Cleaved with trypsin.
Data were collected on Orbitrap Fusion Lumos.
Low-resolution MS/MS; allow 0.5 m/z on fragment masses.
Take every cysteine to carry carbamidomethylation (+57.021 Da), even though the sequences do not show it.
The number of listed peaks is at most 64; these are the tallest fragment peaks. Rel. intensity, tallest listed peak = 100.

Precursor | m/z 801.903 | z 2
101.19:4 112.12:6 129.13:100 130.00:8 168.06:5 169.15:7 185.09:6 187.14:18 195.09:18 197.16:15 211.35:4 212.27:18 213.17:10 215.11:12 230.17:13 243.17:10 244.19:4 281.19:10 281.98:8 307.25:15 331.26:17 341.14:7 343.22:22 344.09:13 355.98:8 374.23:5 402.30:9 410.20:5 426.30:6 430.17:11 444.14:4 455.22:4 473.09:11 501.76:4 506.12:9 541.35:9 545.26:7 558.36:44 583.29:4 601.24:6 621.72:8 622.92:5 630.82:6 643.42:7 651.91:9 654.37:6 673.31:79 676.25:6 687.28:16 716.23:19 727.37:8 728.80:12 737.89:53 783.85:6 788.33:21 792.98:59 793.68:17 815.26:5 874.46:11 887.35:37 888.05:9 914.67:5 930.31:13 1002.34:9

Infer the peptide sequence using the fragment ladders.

The 2+ precursor ion, m/z 801.903, has neutral mass 1601.791 Da.

The y ions, taken from the C-terminus, build up from water plus a proton (19.018):
y ion 331.26: +312.24 = perhaps R + R
y ion 402.30: +71.04 = A
y ion 558.36: +156.06 = R
y ion 673.31: +114.95 = D
y ion 788.33: +115.02 = D
y ion 887.35: +99.02 = V
y ion 1002.34: +114.99 = D
From the last y ion up to MH+: 600.46 = unidentified residues

In the b series, reading runs from the N-terminus and begins at a proton (1.007):
b2 230.17: +229.16 = perhaps D + N, or K/Q + T (order unknown)
b3 343.22: +113.05 = L/I
b5 601.24: +258.02 = perhaps E + E
b6 716.23: +114.99 = D
b7 815.26: +99.03 = V
b8 930.31: +115.05 = D

Reading, N- to C-terminus: (229.16 Da)L(258.02 Da)DVDDRA(312.24 Da) (unresolved stretches are given as masses). Leu and Ile weigh the same, so both are written L.

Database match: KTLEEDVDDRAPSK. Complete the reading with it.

229.16 = KT (calculated 229.143)
258.02 = EE (calculated 258.085)
312.24 = PSK (calculated 312.180)
Calculated mass 1601.790 Da; observed 1601.791 Da.

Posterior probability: 0.99
Peak assignments:
331.26 y(3)
402.30 y(4)
558.36 y(5)
673.31 y(6)
788.33 y(7)
887.35 y(8)
1002.34 y(9)
501.76 y(9)^2+
630.82 y(11)^2+
687.28 y(12)^2+
737.89 y(13)^2+
230.17 b(2)
343.22 b(3)
601.24 b(5)
716.23 b(6)
815.26 b(7)
930.31 b(8)
129.13 y(1)-H2O
541.35 y(5)-NH3
212.27 b(2)-H2O
455.22 b(4)-NH3
583.29 b(5)-H2O
101.19 a(1)
728.80 b(13)^2+ or y(13)-H2O^2+
792.98 p-H2O^2+
793.68 p-NH3^2+